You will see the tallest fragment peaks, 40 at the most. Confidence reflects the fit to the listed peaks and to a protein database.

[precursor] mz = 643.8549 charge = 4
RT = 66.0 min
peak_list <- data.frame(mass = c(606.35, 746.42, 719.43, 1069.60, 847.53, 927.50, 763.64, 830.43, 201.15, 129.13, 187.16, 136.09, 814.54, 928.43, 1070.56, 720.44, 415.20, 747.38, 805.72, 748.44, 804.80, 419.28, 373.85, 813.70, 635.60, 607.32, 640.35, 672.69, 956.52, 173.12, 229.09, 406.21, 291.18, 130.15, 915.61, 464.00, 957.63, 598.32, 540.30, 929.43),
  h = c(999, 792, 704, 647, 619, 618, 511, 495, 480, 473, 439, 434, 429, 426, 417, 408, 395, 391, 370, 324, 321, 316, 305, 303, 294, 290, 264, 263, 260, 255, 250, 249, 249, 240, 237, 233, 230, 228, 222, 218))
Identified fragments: 291.18 is y3 | 406.21 is y4 | 606.35 is y6 | 719.43 is y7 | 847.53 is y8 | 746.42 is b6 | 373.85 is b6(2+) | 956.52 is b8 | 1069.60 is b9 | 763.64 is b13(2+) | 927.50 is b16(2+) | 129.13 is y1-H2O | 187.16 is a2 | 640.35 is b11-H2O(2+) or b11-NH3(2+) | 136.09 is imm(Y) | 607.32 is y6 M+1 | 720.44 is y7 M+1 | 747.38 is b6 M+1 | 1070.56 is b9 M+1
Proposed peptides: {"TIRYPDPLIKVNDTVQISLDSGK": "fairly high, 90%"}
Modifications: none; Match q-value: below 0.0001; Measured neutral mass: 2571.390 Da; Residues the ladder does not order: T1-D6, P7-L8, K10-D13, T14-V15, S18-L19, S21-K23

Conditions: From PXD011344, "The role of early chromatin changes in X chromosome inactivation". Sample organism: Mus musculus. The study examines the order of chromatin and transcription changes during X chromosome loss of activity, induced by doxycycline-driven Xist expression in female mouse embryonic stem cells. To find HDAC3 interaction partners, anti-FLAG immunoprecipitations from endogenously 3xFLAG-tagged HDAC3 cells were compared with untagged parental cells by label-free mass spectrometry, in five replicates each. Conditions of this sample: strain: TX1072 female embryonic stem cell line or derived clone; material: embryonic stem cell nuclear extract; extract: anti-FLAG immunoprecipitation, on-bead digest. Digestion was done with trypsin. Instrument: Orbitrap Fusion; fragmentation: HCD. Low-resolution MS/MS; allow 0.5 m/z on fragment masses.